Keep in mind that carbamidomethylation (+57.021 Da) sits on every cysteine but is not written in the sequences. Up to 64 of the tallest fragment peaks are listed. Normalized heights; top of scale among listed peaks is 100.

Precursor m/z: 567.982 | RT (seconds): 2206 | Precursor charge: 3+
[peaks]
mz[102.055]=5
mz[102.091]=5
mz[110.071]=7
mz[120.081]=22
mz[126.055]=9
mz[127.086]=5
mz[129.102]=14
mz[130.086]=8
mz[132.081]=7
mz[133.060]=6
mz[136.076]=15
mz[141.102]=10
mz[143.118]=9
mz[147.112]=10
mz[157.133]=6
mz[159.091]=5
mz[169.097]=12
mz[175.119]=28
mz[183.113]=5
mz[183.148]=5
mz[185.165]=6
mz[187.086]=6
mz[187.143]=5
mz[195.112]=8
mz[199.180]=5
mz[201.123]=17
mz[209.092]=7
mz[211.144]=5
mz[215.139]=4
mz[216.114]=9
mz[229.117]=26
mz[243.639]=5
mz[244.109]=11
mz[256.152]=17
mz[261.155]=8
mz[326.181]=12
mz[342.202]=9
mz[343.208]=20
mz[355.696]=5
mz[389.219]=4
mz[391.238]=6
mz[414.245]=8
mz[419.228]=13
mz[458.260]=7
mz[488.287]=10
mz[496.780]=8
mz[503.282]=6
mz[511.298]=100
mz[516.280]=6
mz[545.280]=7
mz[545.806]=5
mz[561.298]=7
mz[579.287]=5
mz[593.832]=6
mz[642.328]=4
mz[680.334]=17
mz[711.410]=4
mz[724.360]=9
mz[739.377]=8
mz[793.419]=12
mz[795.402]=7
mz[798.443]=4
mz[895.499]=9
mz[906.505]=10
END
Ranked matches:
#1 [Gln->pyro-Glu]-QPLPPPPPPSSIPAPAR	confident
Formula: C80H124N20O21
Source protein: CDK2-associated and cullin domain-containing protein 1 (CACUL1, Q86Y37)
Species: Homo sapiens
Precursor neutral mass: 1700.924 Da
Assignments:
| m/z | ion |
|---|---|
| 175.12 | y1 |
| 209.09 | b2 |
| 256.15 | y5(2+) |
| 326.18 | y3-NH3 |
| 343.21 | y3 |
| 389.22 | internal-PPPP |
| 414.25 | y4 |
| 419.23 | b4 |
| 488.29 | a5 |
| 496.78 | y10(2+) |
| 511.30 | y5 |
| 516.28 | b5 |
| 593.83 | y12(2+) |
| 711.41 | y7 |
| 798.44 | y8 |
| 895.50 | y9 |
Likely co-fragmented peptide: VELLTFQER/2 at m/z 567.81, with b2 229.12, b3 342.20, y4 579.29, y5 680.33, y6 793.42, y7 906.51

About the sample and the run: Sample species: Homo sapiens. Experimental condition: run type: fraction series; strain: MHCC97H; material: cells; health: hepatocellular carcinoma; method: Q Exactive, data-dependent LC-MS/MS. The fragments were produced by HCD.